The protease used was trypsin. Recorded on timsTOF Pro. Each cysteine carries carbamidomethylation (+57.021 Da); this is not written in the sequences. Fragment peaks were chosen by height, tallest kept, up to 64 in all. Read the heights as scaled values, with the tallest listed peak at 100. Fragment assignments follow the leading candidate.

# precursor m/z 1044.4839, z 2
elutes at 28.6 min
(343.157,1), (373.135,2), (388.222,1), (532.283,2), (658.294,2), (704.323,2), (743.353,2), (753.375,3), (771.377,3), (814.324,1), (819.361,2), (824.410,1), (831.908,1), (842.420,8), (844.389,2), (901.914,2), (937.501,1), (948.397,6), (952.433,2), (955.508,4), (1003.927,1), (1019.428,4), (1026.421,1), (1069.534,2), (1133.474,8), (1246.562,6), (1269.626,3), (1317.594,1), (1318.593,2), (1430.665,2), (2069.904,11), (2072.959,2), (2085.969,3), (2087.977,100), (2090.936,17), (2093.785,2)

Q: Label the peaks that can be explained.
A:
int. VDQ 343.157
int. DQE 373.135
y3 388.222
y5 532.283
b6 658.294
y7 704.323
b7-H2O 753.375
b7 771.377
y8 819.361
b8-H2O 824.410
b8 842.420
y16^2 844.389
y17^2 901.914
b9-H2O 937.501
y9 948.397
b9 955.508
y10 1019.428
b10 1069.534
y11 1133.474
y12 1246.562
b12 1269.626
y13 1317.594
y13 iso1 1318.593
y14 1430.665
parent 2087.977

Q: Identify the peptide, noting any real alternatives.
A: SVVDQELALNAEDGDGSVNR, almost certain, 99%

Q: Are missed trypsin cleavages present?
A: No, none.